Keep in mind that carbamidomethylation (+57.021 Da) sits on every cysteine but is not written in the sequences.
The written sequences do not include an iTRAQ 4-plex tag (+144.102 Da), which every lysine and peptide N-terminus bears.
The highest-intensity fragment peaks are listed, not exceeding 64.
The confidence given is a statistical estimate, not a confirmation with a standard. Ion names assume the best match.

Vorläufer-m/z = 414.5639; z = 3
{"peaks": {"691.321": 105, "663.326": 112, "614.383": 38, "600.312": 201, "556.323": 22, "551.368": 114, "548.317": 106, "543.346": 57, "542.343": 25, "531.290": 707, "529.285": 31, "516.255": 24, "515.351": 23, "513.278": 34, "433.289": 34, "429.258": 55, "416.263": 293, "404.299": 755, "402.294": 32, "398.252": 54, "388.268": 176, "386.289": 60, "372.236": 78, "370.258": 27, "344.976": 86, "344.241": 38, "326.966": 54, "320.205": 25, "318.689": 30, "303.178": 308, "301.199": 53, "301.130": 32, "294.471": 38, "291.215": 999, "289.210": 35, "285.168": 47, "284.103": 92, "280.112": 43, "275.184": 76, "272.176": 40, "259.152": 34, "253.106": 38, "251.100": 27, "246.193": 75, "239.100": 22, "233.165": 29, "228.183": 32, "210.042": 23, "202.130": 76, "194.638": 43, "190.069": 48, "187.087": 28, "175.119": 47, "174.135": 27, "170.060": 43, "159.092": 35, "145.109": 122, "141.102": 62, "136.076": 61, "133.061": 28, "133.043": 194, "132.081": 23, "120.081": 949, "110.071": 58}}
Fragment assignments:
ion	m/z
y1 +K	291.215
y2 +L	404.299
y3 +F	551.368
b1 +G	202.130
b2 +T	303.178
b3 +I	416.263
b4 +D	531.290
b5 +C	691.321
y2-H2O	386.289
b2-H2O	285.168
b3-H2O	398.252
b4-H2O	513.278
a1	174.135
a2	275.184
a3	388.268
a5	663.326
F immonium	120.081
C(cam) immonium	133.043
tag ion	145.109
Best match: GTIDCFLK - 0.99
Chemical formula: C50[13C]6H92N12[15N]2O15S | Mass error: -2.5 ppm | Intensity explained: 71% | Bond coverage: 7 of 7 | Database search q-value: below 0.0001 | Protein's organism: Mus musculus | Measured neutral mass: 1240.670 Da | Order taken from the database: none

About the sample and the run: Sample source (organism): Mus musculus. The sample: material: sperm; itraq mix: Cmtm4 knockout and wild type. Proteins were cut into peptides with trypsin. Instrument used: Q Exactive.